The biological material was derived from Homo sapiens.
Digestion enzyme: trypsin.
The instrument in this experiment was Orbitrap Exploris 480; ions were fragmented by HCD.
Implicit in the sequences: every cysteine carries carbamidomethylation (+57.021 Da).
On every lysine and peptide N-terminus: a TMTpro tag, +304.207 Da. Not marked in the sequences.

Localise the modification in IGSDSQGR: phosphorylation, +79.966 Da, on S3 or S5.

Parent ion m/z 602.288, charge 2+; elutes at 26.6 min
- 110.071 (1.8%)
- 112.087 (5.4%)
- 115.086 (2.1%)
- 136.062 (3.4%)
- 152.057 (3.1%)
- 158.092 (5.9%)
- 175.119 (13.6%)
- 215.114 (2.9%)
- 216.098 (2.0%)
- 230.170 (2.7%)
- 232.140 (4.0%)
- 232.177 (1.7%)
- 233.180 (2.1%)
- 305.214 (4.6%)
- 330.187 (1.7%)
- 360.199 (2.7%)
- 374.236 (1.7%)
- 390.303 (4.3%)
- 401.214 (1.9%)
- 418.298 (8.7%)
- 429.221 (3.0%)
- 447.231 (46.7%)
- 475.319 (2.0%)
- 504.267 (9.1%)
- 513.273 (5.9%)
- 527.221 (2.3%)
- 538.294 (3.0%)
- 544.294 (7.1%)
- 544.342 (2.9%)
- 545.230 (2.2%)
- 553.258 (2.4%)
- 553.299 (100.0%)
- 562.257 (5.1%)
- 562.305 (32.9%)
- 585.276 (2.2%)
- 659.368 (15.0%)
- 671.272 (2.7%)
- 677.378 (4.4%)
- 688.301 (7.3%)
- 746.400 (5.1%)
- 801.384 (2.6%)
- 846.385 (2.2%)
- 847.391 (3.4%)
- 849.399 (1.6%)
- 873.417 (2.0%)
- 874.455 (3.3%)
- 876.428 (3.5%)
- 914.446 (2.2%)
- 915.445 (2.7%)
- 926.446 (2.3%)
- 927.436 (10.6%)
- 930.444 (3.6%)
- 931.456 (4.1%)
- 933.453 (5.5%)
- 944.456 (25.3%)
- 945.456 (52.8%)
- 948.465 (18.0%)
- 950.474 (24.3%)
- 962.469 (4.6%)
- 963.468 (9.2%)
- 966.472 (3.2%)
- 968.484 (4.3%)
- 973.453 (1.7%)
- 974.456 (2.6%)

site: S3 | peptide: IGS[Phospho]DSQGR. y4 at 447.231 and y5 at 562.257 can be explained by S3 but not by S5.

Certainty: 0.99
Interpreted peaks: immonium R-NH3 = 112.09, y1-NH3 = 158.09, y1 = 175.12, y2-NH3 = 215.11, SQ internal = 216.10, y2 = 232.14, intact tag = 305.21, y3 = 360.20, a1 = 390.30, b1 = 418.30, y4-H2O = 429.22, y4 = 447.23, b2 = 475.32, b3-H3PO4 = 544.34, y5-NH3 = 545.23, precursor-H3PO4²⁺ = 553.30, y5 = 562.26, b4-H3PO4 = 659.37, y7-H3PO4 = 688.30, b5-H3PO4 = 746.40, b6-H3PO4 = 874.46